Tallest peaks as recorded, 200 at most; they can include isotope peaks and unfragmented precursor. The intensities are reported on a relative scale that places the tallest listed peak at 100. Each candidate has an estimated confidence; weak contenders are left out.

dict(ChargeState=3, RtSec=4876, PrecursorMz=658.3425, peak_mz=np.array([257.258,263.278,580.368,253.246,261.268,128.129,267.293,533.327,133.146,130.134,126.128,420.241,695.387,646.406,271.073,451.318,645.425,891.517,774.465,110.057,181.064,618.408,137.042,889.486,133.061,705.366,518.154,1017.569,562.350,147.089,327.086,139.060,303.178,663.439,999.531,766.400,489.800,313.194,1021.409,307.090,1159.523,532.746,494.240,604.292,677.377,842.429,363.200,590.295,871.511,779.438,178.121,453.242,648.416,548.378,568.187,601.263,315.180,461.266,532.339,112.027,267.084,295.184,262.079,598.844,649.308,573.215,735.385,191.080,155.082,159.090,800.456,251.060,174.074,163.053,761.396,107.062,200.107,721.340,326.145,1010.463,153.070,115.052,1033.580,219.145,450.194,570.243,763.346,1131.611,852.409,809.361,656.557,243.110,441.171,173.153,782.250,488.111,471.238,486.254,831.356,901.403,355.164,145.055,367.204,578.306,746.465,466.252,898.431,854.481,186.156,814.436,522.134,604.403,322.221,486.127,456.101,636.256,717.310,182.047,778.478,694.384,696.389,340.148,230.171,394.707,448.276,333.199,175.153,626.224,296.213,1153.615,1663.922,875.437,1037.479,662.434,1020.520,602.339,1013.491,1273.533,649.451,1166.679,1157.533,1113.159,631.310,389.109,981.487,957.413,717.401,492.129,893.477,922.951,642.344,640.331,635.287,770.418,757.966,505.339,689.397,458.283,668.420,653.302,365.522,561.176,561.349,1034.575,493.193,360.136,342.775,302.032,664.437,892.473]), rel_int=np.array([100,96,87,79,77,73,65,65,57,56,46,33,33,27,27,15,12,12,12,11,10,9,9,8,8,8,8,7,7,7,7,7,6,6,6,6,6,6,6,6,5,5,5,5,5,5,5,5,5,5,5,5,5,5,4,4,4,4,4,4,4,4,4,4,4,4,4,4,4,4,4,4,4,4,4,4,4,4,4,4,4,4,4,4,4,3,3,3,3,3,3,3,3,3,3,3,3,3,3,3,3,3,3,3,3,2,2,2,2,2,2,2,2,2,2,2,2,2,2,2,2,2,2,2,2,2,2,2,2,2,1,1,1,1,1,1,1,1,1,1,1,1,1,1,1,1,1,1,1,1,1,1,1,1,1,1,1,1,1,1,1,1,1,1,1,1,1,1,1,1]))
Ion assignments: 451.318 y1, 580.368 y2, 695.387 y3, 842.429 y4, 420.241 b1, 533.327 b2, 646.406 b3, 774.465 b4, 889.486 b5, 1017.569 b6, 1131.611 b7, 562.350 y2-18, 677.377 y3-18, 892.473 y5-64, 999.531 b6-18, 505.339 a2, 618.408 a3, 126.128 reporter, 128.129 reporter, 130.134 reporter, 133.146 reporter, 696.389 y3 13C
Peptide call: [+304.2071]-DLIQDQNM[+15.9949]DEK[+304.2071] (almost certain)
Modifications: a TMTpro tag on the N-terminus, oxidation on M8 and a TMTpro tag on K11
Monoisotopic mass: 1972.0069 Da
Mass error: -0.6 ppm
Explained intensity: 38%
Bond coverage: 10 of 10
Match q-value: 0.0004
Observed mass: 1972.006 Da
Residues whose order the peaks leave open: none

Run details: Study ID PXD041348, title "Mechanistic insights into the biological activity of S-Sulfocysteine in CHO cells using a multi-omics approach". The sample comes from Cricetulus griseus. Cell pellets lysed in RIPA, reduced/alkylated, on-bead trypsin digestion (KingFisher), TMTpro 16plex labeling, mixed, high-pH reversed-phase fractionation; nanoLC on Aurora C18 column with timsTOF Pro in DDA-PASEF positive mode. Sample conditions: run type: fraction series; strain: CHO-K1 GS; material: cells; extract: tryptic peptides, high pH reversed-phase fraction; fraction: fraction 1. Proteins were cut into peptides with trypsin. Mass spectrometer used: timsTOF Pro.